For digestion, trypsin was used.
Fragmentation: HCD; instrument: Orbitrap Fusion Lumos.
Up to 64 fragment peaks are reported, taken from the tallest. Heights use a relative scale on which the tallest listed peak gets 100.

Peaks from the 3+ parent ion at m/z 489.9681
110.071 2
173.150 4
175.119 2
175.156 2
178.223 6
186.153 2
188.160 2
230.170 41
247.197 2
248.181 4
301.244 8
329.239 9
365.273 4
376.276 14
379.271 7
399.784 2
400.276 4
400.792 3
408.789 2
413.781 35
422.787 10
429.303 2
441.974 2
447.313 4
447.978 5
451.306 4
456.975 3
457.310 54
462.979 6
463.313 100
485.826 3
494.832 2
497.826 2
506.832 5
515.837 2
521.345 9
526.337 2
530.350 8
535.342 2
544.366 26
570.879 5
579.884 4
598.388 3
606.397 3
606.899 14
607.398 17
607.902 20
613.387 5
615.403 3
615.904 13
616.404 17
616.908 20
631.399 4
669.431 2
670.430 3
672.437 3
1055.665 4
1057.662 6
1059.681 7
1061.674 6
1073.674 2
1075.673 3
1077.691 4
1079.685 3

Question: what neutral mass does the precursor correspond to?
(m/z − 1.00728) × 3 = 1466.882 Da.

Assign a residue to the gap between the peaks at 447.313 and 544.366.
Measured gap 97.053 versus residue mass 97.053: a match to proline (P).

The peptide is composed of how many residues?
7 residues.

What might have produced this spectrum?
  (tmt)-VAK(tmt)S(ph)PAK(tmt) - 0.99

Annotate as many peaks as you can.
230.170 whole tag; 301.244 a1; 329.239 b1; 376.276 y1; 379.271 b3^2; 400.276 b2; 413.781 b4-H3PO4^2; 429.303 y2-H2O; 447.313 y2; 457.310 parent-H3PO4^3; 485.826 y5-H3PO4^2; 497.826 b6-H3PO4^2; 521.345 y6-H3PO4^2; 544.366 y3; 613.387 y4-H3PO4

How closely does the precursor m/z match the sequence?
That is an error of -0.4 ppm, since the calculated m/z is 489.9683.